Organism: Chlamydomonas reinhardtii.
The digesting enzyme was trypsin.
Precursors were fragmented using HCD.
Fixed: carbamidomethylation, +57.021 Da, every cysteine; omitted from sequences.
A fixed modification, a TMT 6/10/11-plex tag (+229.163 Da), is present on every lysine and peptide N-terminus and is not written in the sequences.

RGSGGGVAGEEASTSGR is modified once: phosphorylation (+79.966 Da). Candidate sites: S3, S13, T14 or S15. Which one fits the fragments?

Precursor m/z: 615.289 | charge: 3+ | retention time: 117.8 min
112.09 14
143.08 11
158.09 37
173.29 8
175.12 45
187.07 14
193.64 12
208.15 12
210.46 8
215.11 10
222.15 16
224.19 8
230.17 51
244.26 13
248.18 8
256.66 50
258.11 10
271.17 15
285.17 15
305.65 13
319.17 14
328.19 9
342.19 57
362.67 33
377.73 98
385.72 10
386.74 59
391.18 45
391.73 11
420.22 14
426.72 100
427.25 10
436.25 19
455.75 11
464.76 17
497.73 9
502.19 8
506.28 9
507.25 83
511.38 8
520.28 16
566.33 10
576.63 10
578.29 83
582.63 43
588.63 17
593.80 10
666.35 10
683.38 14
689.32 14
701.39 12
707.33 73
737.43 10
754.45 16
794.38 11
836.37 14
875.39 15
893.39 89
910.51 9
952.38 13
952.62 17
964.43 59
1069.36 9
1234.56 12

The site is S3, that is, RGS(ph)GGGVAGEEASTSGR. y5 at 507.25, y6 at 578.29 and y9 at 893.39: consistent with S3, not with S13. y5 at 507.25, y6 at 578.29 and y9 at 893.39 will fit S3 but will not fit T14. When tested against y5 at 507.25, y6 at 578.29 and y9 at 893.39, the placement at S3 holds and the placement at S15 does not.

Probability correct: 0.99
Explained peaks:
  112.09 immonium R-NH3
  158.09 y1-NH3
  175.12 y1
  187.07 internal GE
  193.64 b1 2+
  215.11 y2-NH3
  222.15 b2 2+
  230.17 cleaved tag
  256.66 b3-H3PO4 2+
  258.11 internal AGE
  285.17 b4-H3PO4 2+
  305.65 b3 2+
  319.17 y3
  342.19 b6-H3PO4 2+
  362.67 b5 2+
  391.18 b6 2+
  391.73 b7-H3PO4 2+
  420.22 y4
  427.25 b8-H3PO4 2+
  455.75 b9-H3PO4 2+
  507.25 y5
  520.28 b10-H3PO4 2+
  578.29 y6
  582.63 precursor-H3PO4 3+
  683.38 b6-H3PO4
  689.32 y7-H2O
  707.33 y7
  836.37 y8
  875.39 y9-H2O
  893.39 y9
  910.51 b9-H3PO4
  964.43 y10
  1234.56 y14